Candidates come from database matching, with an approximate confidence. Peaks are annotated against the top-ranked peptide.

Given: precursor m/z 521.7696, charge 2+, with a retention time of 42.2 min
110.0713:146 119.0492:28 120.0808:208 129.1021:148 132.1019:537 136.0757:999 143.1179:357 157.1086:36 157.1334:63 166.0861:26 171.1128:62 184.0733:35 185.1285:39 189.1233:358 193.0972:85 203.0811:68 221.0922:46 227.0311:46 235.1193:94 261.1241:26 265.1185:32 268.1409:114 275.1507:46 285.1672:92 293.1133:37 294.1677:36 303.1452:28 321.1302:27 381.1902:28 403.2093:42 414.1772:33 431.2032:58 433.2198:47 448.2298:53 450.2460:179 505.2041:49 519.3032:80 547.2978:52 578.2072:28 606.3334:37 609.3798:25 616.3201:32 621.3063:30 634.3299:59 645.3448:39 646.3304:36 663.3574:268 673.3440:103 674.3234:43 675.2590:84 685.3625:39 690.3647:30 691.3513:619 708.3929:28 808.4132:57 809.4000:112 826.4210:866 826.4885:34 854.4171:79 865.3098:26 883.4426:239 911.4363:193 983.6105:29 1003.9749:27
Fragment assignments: y1 at 132.1019; Imm-Y at 136.0757; y2-H2O at 171.1128; y2 at 189.1233; int GY-CO at 193.0972; int GY at 221.0922; b2-NH3 at 268.1409; b2 at 285.1672; b3-NH3 at 431.2032; b3 at 448.2298; a4 at 519.3032; b4 at 547.2978; a5 at 606.3334; b5-H2O at 616.3201; b5 at 634.3299; a6 at 663.3574; b6-H2O at 673.3440; b6-NH3 at 674.3234; b6 at 691.3513; a7 at 826.4210; b7 at 854.4171; a8 at 883.4426; b8 at 911.4363
Peptide: QRYVSGYGL
Estimated confidence: firm
PTMs: none
Matched intensity: 67%
From protein: GPI-anchor transamidase component PIGT (PIGT, Q969N2)
Residues: 355-363
Taxon: Homo sapiens
Order taken from the database: Q1-R2

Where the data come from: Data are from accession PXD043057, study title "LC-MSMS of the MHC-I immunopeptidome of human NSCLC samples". Sample origin: Homo sapiens. Experimental condition: material: lung tumor tissue; clinical group: non-small cell lung carcinoma; extract: MHC class I immunoprecipitation (W6/32), eluted peptides. The peptides were measured without protease digestion. Instrument | orbitrap.